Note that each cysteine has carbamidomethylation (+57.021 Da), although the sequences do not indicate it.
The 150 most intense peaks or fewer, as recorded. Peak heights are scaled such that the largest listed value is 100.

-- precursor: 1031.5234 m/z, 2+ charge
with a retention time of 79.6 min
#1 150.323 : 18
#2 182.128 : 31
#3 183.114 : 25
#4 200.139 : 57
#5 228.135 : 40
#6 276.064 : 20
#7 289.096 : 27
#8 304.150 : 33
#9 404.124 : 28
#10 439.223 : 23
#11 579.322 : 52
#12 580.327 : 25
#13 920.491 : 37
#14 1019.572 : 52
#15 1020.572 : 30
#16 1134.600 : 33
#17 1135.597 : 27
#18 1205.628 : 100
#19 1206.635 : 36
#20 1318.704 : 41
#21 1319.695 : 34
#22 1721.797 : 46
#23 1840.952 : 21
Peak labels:
a2+: 200.14
b2+: 228.14
internal DC: 276.06
internal CQ: 289.10
internal DCQ: 404.12
b4-NH3+: 439.22
y4+: 579.32
y4+ isotope: 580.33
y7+: 920.49
y8+: 1019.57
y8+ isotope: 1020.57
y9+: 1134.60
y9+ isotope: 1135.60
y10+: 1205.63
y10+ isotope: 1206.64
y11+: 1318.70
y14+: 1721.80
Interpretation: QVIDCQLADVNNLGK(+56.03)YR, probability 0.90
Modified residues: propionylation on K15; Theoretical neutral mass: 2061.0313 Da; Precursor mass error: +0.4 ppm; Explained intensity: 81%; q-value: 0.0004; Taxon: Mus musculus; Neutral mass: 2061.032 Da; Order not shown by the fragments: Q1-V2, D4-Q6, N11-L13, G14-R17

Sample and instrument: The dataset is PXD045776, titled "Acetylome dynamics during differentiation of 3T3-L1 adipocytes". The origin of the sample is Mus musculus. Experimental condition: strain: 3T3-L1; material: differentiating adipocyte cells; extract: acetyl-lysine peptide immunoaffinity enrichment. enzyme=trypsin. The mass spectrometer was Q Exactive HF.